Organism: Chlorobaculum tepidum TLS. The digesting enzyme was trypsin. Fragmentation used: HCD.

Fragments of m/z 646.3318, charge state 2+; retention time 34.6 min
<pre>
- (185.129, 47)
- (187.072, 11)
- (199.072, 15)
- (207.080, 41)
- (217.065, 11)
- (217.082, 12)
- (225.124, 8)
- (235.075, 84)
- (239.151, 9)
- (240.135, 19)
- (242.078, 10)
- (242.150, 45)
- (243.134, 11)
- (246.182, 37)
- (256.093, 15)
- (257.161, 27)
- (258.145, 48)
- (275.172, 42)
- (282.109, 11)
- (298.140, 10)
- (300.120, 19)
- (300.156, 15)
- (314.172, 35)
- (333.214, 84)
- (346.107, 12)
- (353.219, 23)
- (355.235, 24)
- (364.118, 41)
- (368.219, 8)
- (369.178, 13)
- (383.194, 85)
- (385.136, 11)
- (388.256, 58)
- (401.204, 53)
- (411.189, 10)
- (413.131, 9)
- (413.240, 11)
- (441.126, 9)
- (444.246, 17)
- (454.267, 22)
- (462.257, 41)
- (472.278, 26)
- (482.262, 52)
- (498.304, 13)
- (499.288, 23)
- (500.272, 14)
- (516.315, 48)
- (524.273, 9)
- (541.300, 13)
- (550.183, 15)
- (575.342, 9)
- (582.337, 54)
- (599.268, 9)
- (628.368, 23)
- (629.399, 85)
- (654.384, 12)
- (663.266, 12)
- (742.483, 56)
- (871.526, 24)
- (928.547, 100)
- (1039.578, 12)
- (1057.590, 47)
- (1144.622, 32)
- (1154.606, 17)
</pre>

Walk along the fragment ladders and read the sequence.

Given a precursor m/z of 646.3318 and a charge of 2+, the neutral mass equals 1290.649 Da.

y series, C-terminal end first, starting from the mass of water plus a proton (19.018):
y2 275.172: +256.154 = a gap that may be K + Q (this step gives no order)
y3 388.256: +113.084 = L/I
y4 516.315: +128.059 = Q
y5 629.399: +113.084 = L/I
y6 742.483: +113.084 = L/I
y7 871.526: +129.043 = E
y8 928.547: +57.021 = G
y9 1057.590: +129.043 = E
y10 1144.622: +87.032 = S
From the last y ion to the intact peptide (MH+): 147.03 = M(+15.99)

b ladder, starting at 1.007 for a proton, read from the N-terminus:
b2 235.075: +234.068 = a gap that may be C + M, or M(+15.99) + S (this step gives no order)
b3 364.118: +129.043 = E
b? 550.183: +186.065 = a gap that may be W, or A + D, or E + G (this step gives no order)
b? 663.266: +113.083 = L/I

From these steps alone: M(+15.99)SEGELLQL(256.154 Da). I and L are not distinguished.

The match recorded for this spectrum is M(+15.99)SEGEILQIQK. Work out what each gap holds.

QK weighs 256.154, for the gap of 256.154.
Whole peptide: calculated 1290.649 Da, measured 1290.649.

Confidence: very high, 99%
What each peak is: 928.547 = y8 | 629.399 = y5 | 235.075 = b2 | 388.256 = y3 | 742.483 = y6 | 258.145 = y2-NH3 | 516.315 = y4 | 1057.590 = y9 | 242.150 = internal LQ | 275.172 = y2 | 364.118 = b3 | 207.080 = a2 | 1144.622 = y10 | 257.161 = y2-H2O | 871.526 = y7 | 355.235 = internal ILQ | 499.288 = y4-NH3 | 300.120 = b3-CH4SO | 550.183 = b5 | 300.156 = internal GEI | 199.072 = internal SE-H2O | 498.304 = y4-H2O | 217.082 = internal SE | 1039.578 = y9-H2O | 346.107 = b3-H2O | 663.266 = b6 | 217.065 = b2-H2O | 187.072 = internal EG | 413.240 = internal GEIL | 243.134 = internal EI | 599.268 = b6-CH4SO | 225.124 = internal EI-H2O